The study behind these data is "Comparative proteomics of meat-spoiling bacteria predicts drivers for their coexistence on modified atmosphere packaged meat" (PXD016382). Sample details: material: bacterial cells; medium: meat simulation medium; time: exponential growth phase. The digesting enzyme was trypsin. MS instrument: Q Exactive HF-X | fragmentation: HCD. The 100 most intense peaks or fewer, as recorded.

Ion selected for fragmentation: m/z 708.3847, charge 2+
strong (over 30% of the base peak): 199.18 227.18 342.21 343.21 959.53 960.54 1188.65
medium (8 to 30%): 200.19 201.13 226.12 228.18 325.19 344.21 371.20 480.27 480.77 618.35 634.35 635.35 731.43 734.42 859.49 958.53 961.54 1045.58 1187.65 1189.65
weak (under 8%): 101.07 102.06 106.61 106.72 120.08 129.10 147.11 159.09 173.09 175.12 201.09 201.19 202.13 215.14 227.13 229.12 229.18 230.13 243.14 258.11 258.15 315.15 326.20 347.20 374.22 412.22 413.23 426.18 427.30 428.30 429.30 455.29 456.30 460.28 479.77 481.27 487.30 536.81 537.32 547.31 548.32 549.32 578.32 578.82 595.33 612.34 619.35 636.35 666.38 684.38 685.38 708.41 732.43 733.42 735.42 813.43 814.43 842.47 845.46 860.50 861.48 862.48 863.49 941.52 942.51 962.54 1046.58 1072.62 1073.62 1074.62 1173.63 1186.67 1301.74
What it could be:
  IEQWQIMLQAR [fairly high, 90%]
Monoisotopic mass: 1414.7391 Da | Explained intensity: 11% | Bonds covered: 8 of 10 | Order taken from the database: I1-E2, Q9-A10
What each peak is: y5 618.35; y8 1045.58; y7 859.49; y6 731.43; b3 371.20; Q immonium 101.07; a2 215.14; b2 243.14; y4 487.30; y9 1173.63; y8 isotope 1046.58; y1 175.12; y7 isotope 860.50; y3 374.22; y6 isotope 732.43; y5 isotope 619.35; E immonium 102.06; W immonium 159.09; y7-17 842.47
Likely interfering peptide: LIDLPQVSSLAEK/2 at m/z 706.91, with y1 147.11; b2 227.18; b3 342.21; y3 347.20; b4 455.29; y4 460.28; y5 547.31; y6 634.35; y7 733.42; y9 958.53